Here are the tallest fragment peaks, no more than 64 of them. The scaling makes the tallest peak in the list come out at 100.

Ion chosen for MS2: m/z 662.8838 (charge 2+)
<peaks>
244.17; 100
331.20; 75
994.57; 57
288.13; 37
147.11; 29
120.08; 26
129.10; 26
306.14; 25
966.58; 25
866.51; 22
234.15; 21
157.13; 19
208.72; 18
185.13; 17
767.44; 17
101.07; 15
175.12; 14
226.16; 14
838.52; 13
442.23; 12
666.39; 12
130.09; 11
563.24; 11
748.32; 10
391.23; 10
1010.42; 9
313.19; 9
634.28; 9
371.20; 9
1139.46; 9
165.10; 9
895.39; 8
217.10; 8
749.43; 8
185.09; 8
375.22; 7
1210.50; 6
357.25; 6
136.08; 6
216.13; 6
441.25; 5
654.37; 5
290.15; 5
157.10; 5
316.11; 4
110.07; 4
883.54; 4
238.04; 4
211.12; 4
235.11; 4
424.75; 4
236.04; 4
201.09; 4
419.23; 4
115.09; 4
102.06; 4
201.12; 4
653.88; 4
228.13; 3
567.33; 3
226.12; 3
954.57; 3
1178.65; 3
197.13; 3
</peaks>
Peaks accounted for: y1 147.11 | y2 234.15 | y3 331.20 | y9 954.57 | b3 371.20 | b5 567.33 | b6 666.39 | b7 767.44 | b8 866.51 | b9 994.57 | b11 1178.65 | y1-H2O 129.10 | y1-NH3 130.09 | y2-H2O 216.13 | y3-H2O 313.19 | y4-H2O 441.25 | y4-NH3 442.23 | b7-H2O 749.43 | b7-H2O++ 375.22 | b8-H2O++ 424.75 | a8 838.52 | a9 966.58 | precursor-H2O++ 653.88 | precursor-NH3++ 654.37 | Imm-Q 101.07
First choice: [Acetyl]-TARPVVTVQPSK
Certainty: 99%
Other contenders: nothing close
Molecular formula: C58H101N17O18; Monoisotopic mass: 1323.7510 Da

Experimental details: The biological material was derived from Macrostomum lignano. Experimental condition: strain: DV1; material: tail tissue; extract: deglycosylated. Proteins were digested with trypsin. The measurements used Q Exactive as the mass spectrometer and HCD for fragmentation.